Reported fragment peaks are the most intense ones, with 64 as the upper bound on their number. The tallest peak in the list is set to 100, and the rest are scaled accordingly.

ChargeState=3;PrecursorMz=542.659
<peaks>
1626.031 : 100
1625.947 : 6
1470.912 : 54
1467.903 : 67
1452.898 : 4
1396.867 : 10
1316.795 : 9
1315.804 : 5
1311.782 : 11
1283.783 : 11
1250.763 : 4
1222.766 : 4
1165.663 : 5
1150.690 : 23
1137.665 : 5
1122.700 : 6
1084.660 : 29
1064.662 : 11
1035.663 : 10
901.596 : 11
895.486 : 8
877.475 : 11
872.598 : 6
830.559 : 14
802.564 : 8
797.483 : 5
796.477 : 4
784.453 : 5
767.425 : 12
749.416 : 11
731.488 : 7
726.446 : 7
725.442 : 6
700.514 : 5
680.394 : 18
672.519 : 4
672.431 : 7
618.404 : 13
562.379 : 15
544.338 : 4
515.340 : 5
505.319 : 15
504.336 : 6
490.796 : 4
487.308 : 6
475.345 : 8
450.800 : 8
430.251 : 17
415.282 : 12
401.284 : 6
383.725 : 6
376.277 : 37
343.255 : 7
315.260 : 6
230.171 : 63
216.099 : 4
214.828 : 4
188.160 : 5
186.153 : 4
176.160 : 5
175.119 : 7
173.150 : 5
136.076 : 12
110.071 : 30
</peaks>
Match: (tmt)-EAIHSQLLEK(tmt)
Est. probability: 99%
Elemental formula: C67[13C]8H126N16[15N]2O21; Explained intensity: 30%; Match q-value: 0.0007; From protein: Prefoldin subunit 1 (PFDN1, O60925); Position in protein: 74-83; Species: Homo sapiens
Peak labels:
110.071 → immonium H
230.171 → whole tag
376.277 → y1
430.251 → b2
487.308 → y2-18
505.319 → y2
515.340 → a3
618.404 → y3
680.394 → b4
731.488 → y4
749.416 → b5-18
767.425 → b5
877.475 → b6-18
895.486 → b6

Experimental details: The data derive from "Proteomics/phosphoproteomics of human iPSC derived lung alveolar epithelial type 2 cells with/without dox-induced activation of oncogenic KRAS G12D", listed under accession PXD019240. Source species: Homo sapiens. Conditions of this sample: strain: iPSC line with NKX2-1 GFP and SFTPC tdTomato reporters; material: iPSC-derived alveolar epithelial type 2 cells; genotype: doxycycline-inducible KRAS G12D in AAVS1; extract: whole proteome; tmt mix: doxycycline vs vehicle. Proteins were digested with trypsin. MS instrument: Q Exactive HF-X. Where isotope peaks gave a fragment's charge, it was converted to its singly charged m/z.